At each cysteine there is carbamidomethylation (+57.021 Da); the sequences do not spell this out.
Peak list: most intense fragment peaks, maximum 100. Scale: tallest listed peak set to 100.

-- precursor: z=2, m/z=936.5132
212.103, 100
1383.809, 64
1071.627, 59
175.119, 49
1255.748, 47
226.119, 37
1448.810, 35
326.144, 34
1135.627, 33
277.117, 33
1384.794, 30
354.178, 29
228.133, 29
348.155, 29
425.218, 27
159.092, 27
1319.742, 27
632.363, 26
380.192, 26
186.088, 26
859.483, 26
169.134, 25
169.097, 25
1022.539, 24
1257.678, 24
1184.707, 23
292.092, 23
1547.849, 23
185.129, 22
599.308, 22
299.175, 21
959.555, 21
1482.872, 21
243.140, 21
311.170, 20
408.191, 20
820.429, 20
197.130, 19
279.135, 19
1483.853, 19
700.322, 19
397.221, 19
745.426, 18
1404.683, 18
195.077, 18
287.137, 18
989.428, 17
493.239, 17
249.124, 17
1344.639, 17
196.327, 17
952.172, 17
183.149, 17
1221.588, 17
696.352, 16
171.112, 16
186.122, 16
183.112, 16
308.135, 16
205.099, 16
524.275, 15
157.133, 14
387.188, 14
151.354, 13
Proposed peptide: NPNVQAILVNIFGGIM(ox)R
Est. probability: 99%
Error: +1.7 ppm; Bonds covered: 8 of 16; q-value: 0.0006; Measured neutral mass: 1871.012 Da; Order taken from the database: N1-P2, A6-I7, V9-I11, F12-M16
Matched peaks:
175.119  y1
696.352  y6
1022.539  y9
1135.627  y10
1319.742  y12
212.103  b2
326.144  b3
425.218  b4
1071.627  y10-CH4SO
1184.707  y11-CH4SO
1255.748  y12-CH4SO
1383.809  y13-CH4SO
1482.872  y14-CH4SO
195.077  b2-NH3
308.135  b3-H2O
408.191  b4-NH3
397.221  a4
228.133  GGI internal
311.170  PNV internal

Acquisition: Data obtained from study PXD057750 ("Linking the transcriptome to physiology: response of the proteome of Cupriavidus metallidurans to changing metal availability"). Taxonomy: Cupriavidus metallidurans CH34. The sample: medium: Tris-buffered mineral salt medium with sodium gluconate. The digesting enzyme was trypsin. Peptides were fragmented with HCD and the spectra were recorded on Orbitrap Exploris 480.